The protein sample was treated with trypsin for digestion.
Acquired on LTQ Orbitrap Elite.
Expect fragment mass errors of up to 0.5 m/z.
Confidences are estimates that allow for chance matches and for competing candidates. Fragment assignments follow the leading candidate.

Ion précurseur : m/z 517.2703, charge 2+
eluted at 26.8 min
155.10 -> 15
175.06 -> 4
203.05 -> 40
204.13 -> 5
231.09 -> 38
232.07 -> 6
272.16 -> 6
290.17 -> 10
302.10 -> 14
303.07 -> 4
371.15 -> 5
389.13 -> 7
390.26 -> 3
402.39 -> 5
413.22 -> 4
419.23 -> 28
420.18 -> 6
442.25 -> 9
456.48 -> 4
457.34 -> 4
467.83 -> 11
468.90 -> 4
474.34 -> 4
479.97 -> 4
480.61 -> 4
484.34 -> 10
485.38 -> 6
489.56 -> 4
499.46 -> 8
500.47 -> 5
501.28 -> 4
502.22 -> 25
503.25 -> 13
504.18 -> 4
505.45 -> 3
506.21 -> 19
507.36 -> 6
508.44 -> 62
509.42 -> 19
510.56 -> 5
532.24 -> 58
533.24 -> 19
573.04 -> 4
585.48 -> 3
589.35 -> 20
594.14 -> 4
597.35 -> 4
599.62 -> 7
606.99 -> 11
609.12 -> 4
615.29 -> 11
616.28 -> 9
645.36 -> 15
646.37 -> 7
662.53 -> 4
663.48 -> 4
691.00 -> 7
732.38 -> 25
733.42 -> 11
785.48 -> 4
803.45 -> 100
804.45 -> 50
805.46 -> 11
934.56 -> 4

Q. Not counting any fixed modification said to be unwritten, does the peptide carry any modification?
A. No reportable modification.

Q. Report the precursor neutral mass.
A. The expression (m/z − 1.00728) × 2 evaluates to 1032.526 Da.

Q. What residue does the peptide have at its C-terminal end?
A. Arginine, written R.

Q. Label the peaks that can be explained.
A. 175.06 -> y1+, 203.05 -> a2+, 231.09 -> b2+, 272.16 -> y2-H2O+, 290.17 -> y2+, 302.10 -> b3+, 371.15 -> b4-H2O+, 389.13 -> b4+, 419.23 -> y3+, 420.18 -> y3+ isotope, 467.83 -> y8++, 484.34 -> b5-H2O+, 502.22 -> b5+, 508.44 -> p-H2O++, 532.24 -> y4+, 533.24 -> y4+ isotope, 597.35 -> b6-H2O+, 615.29 -> b6+, 645.36 -> y5+, 646.37 -> y5+ isotope, 732.38 -> y6+, 733.42 -> y6+ isotope, 785.48 -> y7-H2O+, 803.45 -> y7+, 804.45 -> y7+ isotope, 934.56 -> y8+

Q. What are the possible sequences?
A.
  VMASLLEDR - confident